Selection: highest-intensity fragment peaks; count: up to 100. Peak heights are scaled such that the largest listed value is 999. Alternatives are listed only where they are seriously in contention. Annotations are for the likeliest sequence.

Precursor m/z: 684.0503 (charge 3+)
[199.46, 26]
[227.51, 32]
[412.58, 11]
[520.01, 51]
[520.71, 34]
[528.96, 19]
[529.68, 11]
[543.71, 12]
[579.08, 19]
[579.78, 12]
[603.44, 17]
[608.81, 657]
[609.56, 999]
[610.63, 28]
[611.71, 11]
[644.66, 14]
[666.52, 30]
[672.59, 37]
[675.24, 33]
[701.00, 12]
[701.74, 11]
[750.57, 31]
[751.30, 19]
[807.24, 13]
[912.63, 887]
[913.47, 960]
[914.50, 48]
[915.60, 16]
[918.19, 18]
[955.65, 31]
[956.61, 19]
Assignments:
750.57  y13++
912.63  y16++
608.81  y16+++
Hits: {"LIPNIVLMAPKDEAELQR": "very likely"}
Modifications: none
Precursor error: -0.1 ppm
Intensity explained: 38%
Bonds covered: 2 of 17
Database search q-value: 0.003
Protein: 1-deoxy-D-xylulose-5-phosphate synthase (dxs, B1XKC5)
Residues the ladder does not order: P3-I5, V6-R18

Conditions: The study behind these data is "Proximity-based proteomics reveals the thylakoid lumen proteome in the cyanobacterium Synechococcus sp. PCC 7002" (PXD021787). Organisms in this study: Synechococcus sp. and Picosynechococcus sp. PCC 7002. APEX2 proximity labelling was used to map the thylakoid lumen proteome of the cyanobacterium Synechococcus sp. PCC 7002. Biotinylated proteins from cells expressing lumen-targeted PsbU-APEX2 were compared with those from cells expressing cytoplasmic GFP-APEX2 (two independent samples each) by label-free proteomics. Recorded for this sample: strain: PCC 7002; material: cells; medium: A+ medium, 37 °C, continuous light; treatment: biotin-phenol 2.5 mM 30 min then H2O2 10 mM 1 min (APEX2 labelling); extract: streptavidin enrichment of biotinylated proteins, on-bead trypsin digest. The digesting enzyme was trypsin. Data were collected on Q Exactive HF-X. Expect fragment mass errors of up to 0.5 m/z.